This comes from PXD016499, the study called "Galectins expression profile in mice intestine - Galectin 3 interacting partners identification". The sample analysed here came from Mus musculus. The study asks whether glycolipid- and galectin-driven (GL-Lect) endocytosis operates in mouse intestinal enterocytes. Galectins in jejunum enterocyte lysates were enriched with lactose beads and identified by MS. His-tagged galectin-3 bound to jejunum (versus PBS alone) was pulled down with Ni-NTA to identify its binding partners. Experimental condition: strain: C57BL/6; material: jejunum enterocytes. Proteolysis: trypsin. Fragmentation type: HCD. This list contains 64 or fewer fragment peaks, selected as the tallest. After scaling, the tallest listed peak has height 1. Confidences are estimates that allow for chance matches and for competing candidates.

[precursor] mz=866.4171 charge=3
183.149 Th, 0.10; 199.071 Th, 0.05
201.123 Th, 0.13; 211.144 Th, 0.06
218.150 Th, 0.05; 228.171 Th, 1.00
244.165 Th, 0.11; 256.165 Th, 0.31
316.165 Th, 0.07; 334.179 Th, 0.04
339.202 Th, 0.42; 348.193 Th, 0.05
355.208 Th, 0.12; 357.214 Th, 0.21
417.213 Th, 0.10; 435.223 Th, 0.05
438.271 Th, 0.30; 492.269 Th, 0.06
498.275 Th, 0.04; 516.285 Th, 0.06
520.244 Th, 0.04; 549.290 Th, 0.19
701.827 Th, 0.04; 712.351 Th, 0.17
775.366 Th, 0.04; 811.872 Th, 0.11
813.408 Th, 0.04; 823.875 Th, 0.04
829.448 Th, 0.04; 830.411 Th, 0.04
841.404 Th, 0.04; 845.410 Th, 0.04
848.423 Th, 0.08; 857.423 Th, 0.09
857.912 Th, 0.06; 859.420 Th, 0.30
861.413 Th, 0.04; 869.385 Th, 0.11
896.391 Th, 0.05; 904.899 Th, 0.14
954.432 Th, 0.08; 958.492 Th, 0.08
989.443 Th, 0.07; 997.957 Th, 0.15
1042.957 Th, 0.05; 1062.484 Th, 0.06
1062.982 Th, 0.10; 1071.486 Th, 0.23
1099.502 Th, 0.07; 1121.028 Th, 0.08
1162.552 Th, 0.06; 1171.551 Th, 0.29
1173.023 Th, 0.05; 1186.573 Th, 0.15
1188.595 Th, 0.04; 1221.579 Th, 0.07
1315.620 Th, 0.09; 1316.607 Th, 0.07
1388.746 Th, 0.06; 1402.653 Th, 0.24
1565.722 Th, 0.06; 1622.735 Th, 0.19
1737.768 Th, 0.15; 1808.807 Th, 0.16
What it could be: {"[Carbamidomethyl]-VVTVFSVADGYSENNVFYGHHAK": 0.65}
Measured neutral mass: 2596.229 Da
Interpreted peaks: 201.123 [y(2)-NH3] | 218.150 [y(2)] | 228.171 [a(2)] | 256.165 [b(2)] | 316.165 [int. VFS-H2O] | 334.179 [int. VFS] | 339.202 [b(3)-H2O] | 348.193 [int. TVF] | 355.208 [y(3)] | 357.214 [b(3)] | 435.223 [int. TVFS] | 438.271 [b(4)-H2O] | 492.269 [y(4)] | 549.290 [y(5)] | 701.827 [y(12)²⁺] | 712.351 [y(6)] | 811.872 [y(14)²⁺] | 859.420 [y(7)] | 869.385 [y(15)²⁺] | 896.391 [y(16)-NH3²⁺] | 904.899 [y(16)²⁺] | 954.432 [y(17)²⁺] | 958.492 [y(8)] | 989.443 [y(18)-NH3²⁺] | 997.957 [y(18)²⁺] | 1062.484 [y(19)-H2O²⁺] | 1062.982 [y(19)-NH3²⁺] | 1071.486 [y(19)²⁺] | 1121.028 [y(20)²⁺] | 1162.552 [y(21)-H2O²⁺] | 1171.551 [y(21)²⁺] | 1186.573 [y(10)] | 1315.620 [y(11)] | 1402.653 [y(12)] | 1565.722 [y(13)] | 1622.735 [y(14)] | 1737.768 [y(15)] | 1808.807 [y(16)]